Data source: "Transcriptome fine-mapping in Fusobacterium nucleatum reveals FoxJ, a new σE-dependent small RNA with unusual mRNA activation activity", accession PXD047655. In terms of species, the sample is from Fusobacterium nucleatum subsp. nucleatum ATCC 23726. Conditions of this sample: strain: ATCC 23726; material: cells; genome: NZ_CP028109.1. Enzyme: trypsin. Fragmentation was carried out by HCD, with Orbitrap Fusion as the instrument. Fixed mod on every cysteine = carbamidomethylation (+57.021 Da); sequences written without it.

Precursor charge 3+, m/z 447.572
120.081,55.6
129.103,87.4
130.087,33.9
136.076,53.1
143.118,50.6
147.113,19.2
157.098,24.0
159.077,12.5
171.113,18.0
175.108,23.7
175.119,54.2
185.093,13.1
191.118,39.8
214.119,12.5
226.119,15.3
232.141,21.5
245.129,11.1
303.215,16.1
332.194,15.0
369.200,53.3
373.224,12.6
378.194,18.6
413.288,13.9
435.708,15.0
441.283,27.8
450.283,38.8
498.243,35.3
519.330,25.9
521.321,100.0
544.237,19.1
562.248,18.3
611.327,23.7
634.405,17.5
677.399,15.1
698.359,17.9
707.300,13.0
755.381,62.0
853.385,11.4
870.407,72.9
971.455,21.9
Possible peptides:
  NDKGEYIAFKR - 0.95
Mods: none; Molecular formula: C60H93N17O18; Calculated mass: 1339.6884 Da; Species: Fusobacterium nucleatum; Precursor neutral mass: 1339.694 Da
Explained peaks: 120.081 (immonium F), 136.076 (immonium Y), 175.119 (y1), 303.215 (y2), 450.283 (y3), 521.321 (y4), 544.237 (b5), 634.405 (y5), 707.300 (b6)
Apparently also in the isolation window: VGITTNGSLEHGR/3 at m/z 447.57, with 157.098 (b2), 232.141 (y2), 369.200 (y3), 498.243 (y4), 611.327 (y5), 698.359 (y6), 755.381 (y7)